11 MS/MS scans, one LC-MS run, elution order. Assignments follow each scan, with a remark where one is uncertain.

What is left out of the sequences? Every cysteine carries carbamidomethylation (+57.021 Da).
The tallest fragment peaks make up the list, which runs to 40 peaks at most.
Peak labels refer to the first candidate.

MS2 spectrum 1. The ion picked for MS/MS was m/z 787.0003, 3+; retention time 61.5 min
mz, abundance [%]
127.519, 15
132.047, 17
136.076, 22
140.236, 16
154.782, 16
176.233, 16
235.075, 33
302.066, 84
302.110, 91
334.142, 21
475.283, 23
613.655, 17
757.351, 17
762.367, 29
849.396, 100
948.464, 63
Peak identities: {"475.283": "y5+", "762.367": "y8+ +GDD", "849.396": "y9+ +S", "948.464": "y10+ +V", "235.075": "b2+ +SM[Oxidation]", "334.142": "b3+ +V", "136.076": "Y immonium"}
Candidate sequences:
- SM[Oxidation]VWSHNENYM[Oxidation]VSGDDGGTLK | strong, 90%
Modified residues: oxidation on M2 and oxidation on M11
Calculated monoisotopic mass: 2357.9893 Da
Error: -4.3 ppm
Observed mass: 2357.979 Da

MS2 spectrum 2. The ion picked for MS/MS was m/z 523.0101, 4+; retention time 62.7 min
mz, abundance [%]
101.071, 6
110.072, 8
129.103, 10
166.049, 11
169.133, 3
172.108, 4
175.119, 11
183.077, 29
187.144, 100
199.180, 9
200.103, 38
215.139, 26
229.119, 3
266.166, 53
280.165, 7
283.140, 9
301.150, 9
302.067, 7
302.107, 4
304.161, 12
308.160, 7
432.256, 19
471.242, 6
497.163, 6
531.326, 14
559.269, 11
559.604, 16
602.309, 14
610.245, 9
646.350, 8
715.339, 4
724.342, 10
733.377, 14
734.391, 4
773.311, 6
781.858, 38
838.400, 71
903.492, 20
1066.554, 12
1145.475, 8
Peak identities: {"175.119": "y1+ +R", "304.161": "y2+ +E", "432.256": "y3+ +K", "531.326": "y4+ +V", "266.166": "y4++", "646.350": "y5+ +D", "733.377": "y6+ +S", "903.492": "y8+ +GL", "1066.554": "y9+ +Y", "602.309": "y10++ +H", "724.342": "y12++ +ED", "781.858": "y13++ +D", "838.400": "y14++ +L", "559.269": "y14+++", "200.103": "b2+ +AQ", "301.150": "b3+ +T", "715.339": "y12-H2O++", "183.077": "b2-NH3+", "283.140": "b3-H2O+", "172.108": "a2+", "187.144": "internal-TI-CO", "215.139": "internal-TI", "229.119": "internal-LD", "471.242": "internal-ILDE", "497.163": "internal-DEDH", "101.071": "Q immonium", "110.072": "H immonium", "559.604": "y14+++ iso1"}
Candidate sequences:
- AQTILDEDHYGLSDVKER | very strong, 99%
Modified residues: none
Calculated monoisotopic mass: 2088.0124 Da
Error: -0.5 ppm
Observed mass: 2088.011 Da

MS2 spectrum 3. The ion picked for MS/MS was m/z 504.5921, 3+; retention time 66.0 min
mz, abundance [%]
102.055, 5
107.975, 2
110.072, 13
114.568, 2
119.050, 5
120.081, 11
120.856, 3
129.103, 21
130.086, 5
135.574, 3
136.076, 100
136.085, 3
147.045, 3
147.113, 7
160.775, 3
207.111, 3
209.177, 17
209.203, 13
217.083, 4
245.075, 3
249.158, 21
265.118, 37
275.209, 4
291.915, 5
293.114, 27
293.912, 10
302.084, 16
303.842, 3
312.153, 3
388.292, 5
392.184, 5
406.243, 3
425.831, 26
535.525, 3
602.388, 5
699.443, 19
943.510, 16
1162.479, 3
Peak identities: nothing assigned
Candidate sequences: no reliable match
Observed mass: 1510.754 Da

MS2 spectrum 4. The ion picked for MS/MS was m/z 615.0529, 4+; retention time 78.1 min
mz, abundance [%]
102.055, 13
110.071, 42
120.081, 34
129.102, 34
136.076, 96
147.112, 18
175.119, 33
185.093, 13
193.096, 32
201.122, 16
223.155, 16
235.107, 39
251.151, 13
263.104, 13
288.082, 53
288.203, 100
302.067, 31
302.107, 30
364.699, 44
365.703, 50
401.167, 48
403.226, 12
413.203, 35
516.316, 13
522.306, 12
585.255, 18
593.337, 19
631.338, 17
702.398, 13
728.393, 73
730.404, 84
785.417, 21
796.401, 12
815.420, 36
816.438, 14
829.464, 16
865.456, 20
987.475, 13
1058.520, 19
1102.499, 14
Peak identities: {"175.119": "y1+ +R", "288.203": "y2+ +I", "403.226": "y3+ +D", "516.316": "y4+ +L", "631.338": "y5+ +D", "728.393": "y6+ +P", "364.699": "y6++", "815.420": "y7+ +S", "987.475": "y9+ +GD", "1102.499": "y10+ +D", "1058.520": "b10+", "185.093": "internal-PS", "201.122": "internal-SL", "288.082": "internal-DGD", "401.167": "internal-LDGD", "413.203": "internal-PSLD", "585.255": "internal-PSLDGD", "102.055": "E immonium", "110.071": "H immonium", "136.076": "Y immonium"}
Candidate sequences:
- HKGGEVYSSLPSLDGDSPDLDIR | strong, 90%
Modified residues: none
Calculated monoisotopic mass: 2456.1819 Da
Error: +0.2 ppm
Observed mass: 2456.182 Da

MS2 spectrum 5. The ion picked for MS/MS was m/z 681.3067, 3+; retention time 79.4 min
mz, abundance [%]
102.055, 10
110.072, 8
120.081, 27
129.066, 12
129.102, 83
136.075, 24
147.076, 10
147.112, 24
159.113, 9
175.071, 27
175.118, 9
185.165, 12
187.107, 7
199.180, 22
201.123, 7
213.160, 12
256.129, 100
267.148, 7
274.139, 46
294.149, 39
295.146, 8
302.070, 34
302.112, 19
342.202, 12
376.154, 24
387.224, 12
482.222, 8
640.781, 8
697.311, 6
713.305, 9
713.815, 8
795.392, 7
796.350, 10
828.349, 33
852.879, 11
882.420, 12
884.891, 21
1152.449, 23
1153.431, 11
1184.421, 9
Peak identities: {"147.112": "y1+ +K", "294.149": "y2+ +M[Oxidation]", "1152.449": "y9+", "640.781": "y10++ +K", "828.349": "y13++ +M[Oxidation]DI", "884.891": "y14++ +L", "175.071": "b2+ +SS", "274.139": "b3+ +V", "387.224": "b4+ +L", "129.102": "y1-H2O+", "796.350": "y13-CH4SO++", "256.129": "b3-H2O+", "147.076": "a2+", "159.113": "internal-SV-CO", "185.165": "internal-VL-CO", "187.107": "internal-SV", "213.160": "internal-VL", "302.112": "internal-WD", "376.154": "internal-LM[Oxidation]D", "102.055": "E immonium"}
Candidate sequences:
- SSVLM[Oxidation]DIKPWDDETDM[Oxidation]K | very strong, 99%
Modified residues: oxidation on M5 and oxidation on M16
Calculated monoisotopic mass: 2040.9020 Da
Error: -1.8 ppm
Observed mass: 2040.898 Da

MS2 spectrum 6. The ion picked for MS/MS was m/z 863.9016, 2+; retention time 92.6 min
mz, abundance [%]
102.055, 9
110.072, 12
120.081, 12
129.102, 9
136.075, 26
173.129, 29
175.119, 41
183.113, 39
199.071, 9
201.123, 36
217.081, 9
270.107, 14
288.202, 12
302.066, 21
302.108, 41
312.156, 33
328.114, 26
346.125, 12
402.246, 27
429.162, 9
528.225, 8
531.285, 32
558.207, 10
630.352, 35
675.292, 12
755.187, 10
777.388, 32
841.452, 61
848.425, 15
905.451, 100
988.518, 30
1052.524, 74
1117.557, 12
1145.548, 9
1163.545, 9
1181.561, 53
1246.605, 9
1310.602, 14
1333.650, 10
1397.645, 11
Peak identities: {"175.119": "y1+ +R", "288.202": "y2+ +L", "402.246": "y3+ +N", "531.285": "y4+ +E", "630.352": "y5+ +V", "777.388": "y6+ +M[Oxidation]", "848.425": "y7+ +A", "905.451": "y8+ +G", "1052.524": "y9+ +F", "1181.561": "y10+ +E", "1310.602": "y11+ +E", "1397.645": "y12+ +S", "201.123": "b2+ +VT", "675.292": "b6+", "841.452": "y8-CH4SO+", "988.518": "y9-CH4SO+", "1117.557": "y10-CH4SO+", "1163.545": "y10-H2O+", "1246.605": "y11-CH4SO+", "183.113": "b2-H2O+", "312.156": "b3-H2O+", "528.225": "b5-H2O+", "173.129": "a2+", "199.071": "internal-ES-H2O", "217.081": "internal-ES", "328.114": "internal-ESE-H2O", "346.125": "internal-ESE", "102.055": "E immonium", "120.081": "F immonium"}
Candidate sequences:
- VTESEEFGAM[Oxidation]VENLR | very strong, 99%
Modified residues: oxidation on M10
Calculated monoisotopic mass: 1725.7880 Da
Error: +0.4 ppm
Observed mass: 1725.789 Da

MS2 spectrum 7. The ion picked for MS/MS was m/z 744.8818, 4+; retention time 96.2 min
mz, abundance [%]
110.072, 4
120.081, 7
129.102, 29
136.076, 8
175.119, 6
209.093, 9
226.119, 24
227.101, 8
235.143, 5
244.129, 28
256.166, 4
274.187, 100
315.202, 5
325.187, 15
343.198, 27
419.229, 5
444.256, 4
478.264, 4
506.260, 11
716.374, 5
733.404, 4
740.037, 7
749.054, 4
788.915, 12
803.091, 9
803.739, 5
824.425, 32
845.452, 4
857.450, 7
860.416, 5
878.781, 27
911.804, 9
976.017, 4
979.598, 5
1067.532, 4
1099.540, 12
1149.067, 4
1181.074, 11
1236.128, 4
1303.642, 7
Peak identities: {"175.119": "y1+ +R", "274.187": "y2+ +V", "788.915": "y12++", "845.452": "y13++ +I", "749.054": "y18+++", "1236.128": "y20++ +PE", "824.425": "y20+++", "878.781": "y21+++ +Y", "911.804": "y22+++ +V", "244.129": "b2+ +DK", "343.198": "b3+ +V", "506.260": "b4+ +Y", "226.119": "b2-H2O+", "227.101": "b2-NH3+", "325.187": "b3-H2O+", "315.202": "a3+", "478.264": "a4+", "110.072": "H immonium", "120.081": "F immonium", "136.076": "Y immonium"}
Candidate sequences:
- DKVYPEGTHLM[Oxidation]IPWFERPVIYDVR | strong, 90%
Modified residues: oxidation on M11
Calculated monoisotopic mass: 2975.5004 Da
Error: -0.8 ppm
Observed mass: 2975.498 Da

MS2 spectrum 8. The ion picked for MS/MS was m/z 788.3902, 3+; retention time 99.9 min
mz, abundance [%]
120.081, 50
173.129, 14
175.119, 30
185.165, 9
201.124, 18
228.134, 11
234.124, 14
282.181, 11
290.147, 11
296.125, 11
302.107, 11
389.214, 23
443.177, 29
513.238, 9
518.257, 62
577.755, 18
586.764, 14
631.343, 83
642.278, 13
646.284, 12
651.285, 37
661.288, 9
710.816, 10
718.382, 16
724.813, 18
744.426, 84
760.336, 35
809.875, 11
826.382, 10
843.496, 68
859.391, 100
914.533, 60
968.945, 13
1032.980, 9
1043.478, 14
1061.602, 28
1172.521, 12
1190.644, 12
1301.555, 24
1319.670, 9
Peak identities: nothing assigned
Candidate sequences: no reliable match
Observed mass: 2362.149 Da

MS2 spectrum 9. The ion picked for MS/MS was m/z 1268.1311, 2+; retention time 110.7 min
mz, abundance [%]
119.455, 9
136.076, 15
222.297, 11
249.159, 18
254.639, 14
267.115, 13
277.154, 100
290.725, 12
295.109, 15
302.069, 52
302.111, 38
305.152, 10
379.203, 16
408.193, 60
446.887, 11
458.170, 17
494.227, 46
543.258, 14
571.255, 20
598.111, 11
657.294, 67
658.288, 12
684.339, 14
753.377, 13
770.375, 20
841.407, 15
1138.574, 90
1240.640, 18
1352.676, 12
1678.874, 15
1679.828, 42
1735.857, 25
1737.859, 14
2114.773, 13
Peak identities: nothing assigned
Candidate sequences: no reliable match
Observed mass: 2534.248 Da

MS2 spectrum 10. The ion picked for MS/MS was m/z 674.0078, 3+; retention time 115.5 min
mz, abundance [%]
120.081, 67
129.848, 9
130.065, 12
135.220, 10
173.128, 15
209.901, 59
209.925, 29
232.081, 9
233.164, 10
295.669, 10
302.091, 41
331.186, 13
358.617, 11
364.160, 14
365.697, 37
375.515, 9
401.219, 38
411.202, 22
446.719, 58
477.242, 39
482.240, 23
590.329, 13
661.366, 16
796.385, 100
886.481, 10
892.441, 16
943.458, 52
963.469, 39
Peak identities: nothing assigned
Candidate sequences: unknown
Observed mass: 2019.002 Da

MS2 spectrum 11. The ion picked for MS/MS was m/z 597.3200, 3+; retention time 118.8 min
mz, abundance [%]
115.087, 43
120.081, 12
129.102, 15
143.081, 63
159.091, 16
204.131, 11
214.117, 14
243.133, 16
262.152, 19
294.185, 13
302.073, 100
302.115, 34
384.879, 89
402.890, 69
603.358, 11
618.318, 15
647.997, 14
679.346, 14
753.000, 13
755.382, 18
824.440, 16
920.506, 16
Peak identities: {"679.346": "y5+", "920.506": "y7+ +KL", "618.318": "y9++ +WE", "824.440": "y13++", "143.081": "b2+ +AA", "214.117": "b3+ +A", "115.087": "a2+", "120.081": "F immonium", "159.091": "W immonium"}
Candidate sequences:
- AAALEVWEKLEEFVR | strong, 85%
- another sequence or form | very weak, 15%
Modified residues: none
Calculated monoisotopic mass: 1788.9410 Da
Error: -1.6 ppm
Observed mass: 1788.938 Da

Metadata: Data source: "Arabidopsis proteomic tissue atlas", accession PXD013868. Sample: Arabidopsis thaliana. Sample details: strain: Columbia-0; genotype: wild type. Protein cleavage by trypsin. The instrument in this experiment was Q Exactive HF; ions were fragmented by HCD.